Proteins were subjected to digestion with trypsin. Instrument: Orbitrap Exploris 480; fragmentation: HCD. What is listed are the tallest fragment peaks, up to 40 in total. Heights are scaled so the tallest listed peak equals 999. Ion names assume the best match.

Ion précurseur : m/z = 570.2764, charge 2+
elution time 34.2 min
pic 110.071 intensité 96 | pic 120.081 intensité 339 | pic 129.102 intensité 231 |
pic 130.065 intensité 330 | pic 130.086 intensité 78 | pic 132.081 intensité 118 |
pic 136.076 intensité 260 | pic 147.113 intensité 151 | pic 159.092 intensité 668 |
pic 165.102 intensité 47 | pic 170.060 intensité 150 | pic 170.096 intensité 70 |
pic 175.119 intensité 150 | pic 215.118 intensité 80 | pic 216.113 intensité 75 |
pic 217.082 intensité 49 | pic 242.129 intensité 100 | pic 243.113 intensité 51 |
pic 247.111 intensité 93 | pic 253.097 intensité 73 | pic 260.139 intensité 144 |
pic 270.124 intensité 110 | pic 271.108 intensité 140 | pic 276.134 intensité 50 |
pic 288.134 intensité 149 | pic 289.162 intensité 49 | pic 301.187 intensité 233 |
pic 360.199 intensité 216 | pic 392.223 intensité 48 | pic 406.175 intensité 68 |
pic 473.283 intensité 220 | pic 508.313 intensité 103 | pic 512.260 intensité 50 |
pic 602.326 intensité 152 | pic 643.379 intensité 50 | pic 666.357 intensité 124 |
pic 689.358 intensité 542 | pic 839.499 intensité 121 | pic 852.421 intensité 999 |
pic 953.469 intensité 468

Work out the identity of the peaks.
y1 at 175.119 | y2 at 289.162 | y3 at 360.199 | y4 at 473.283 | y5 at 602.326 | y6 at 689.358 | y7 at 852.421 | y8 at 953.469 | b2 at 288.134 | b2-H2O at 270.124 | a2 at 260.139 | int(SE) at 217.082 | imm. Y at 136.076 | imm. W at 159.092

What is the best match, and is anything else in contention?
WTYSEIANR 99%

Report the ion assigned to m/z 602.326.
mz=602.326; ion=y5; description=the last 5 residues (EIANR), charge 1+

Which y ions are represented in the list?
y1, y2, y3, y4, y5, y6, y7 and y8.

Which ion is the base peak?
Identity of m/z 852.421: y7 - the last 7 residues (YSEIANR), charge 1+.

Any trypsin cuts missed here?
Missed sites: 0.